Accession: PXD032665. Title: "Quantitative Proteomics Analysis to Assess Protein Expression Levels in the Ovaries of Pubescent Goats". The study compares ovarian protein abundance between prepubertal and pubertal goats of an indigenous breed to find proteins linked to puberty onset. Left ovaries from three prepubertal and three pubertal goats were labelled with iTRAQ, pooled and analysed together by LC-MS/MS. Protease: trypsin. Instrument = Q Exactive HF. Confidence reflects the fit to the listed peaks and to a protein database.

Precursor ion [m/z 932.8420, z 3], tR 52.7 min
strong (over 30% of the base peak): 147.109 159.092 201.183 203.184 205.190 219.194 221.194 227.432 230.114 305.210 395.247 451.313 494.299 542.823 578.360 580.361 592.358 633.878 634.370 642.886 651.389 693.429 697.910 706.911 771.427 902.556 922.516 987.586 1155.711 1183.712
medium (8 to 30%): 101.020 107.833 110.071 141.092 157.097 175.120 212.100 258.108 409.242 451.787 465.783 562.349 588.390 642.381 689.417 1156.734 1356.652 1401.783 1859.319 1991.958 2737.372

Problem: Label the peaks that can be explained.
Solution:
451.313	y1 +K[+304.2054]
580.361	y2 +E
922.516	y5 +DNL
689.417	b3 +[+304.2054]-VRE
409.242	b4(2+) +Q
465.783	b5(2+) +L
987.586	b6 +G
494.299	b6(2+)
542.823	b7(2+) +P
1183.712	b8 +V
592.358	b8(2+)
642.886	b9(2+) +T
706.911	b10(2+) +Q
771.427	b11(2+) +E
562.349	y2-H2O
395.247	y4-H2O(2+)
633.878	b9-H2O(2+)
634.370	b9-NH3(2+)
697.910	b10-H2O(2+)
1155.711	a8
230.114	int. TQ
258.108	int. EQ
159.092	imm W
305.210	tag ion

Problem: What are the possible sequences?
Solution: [+304.2054]-VREQLGPVTQEFWDNLEK[+304.2054]
ID confidence: confident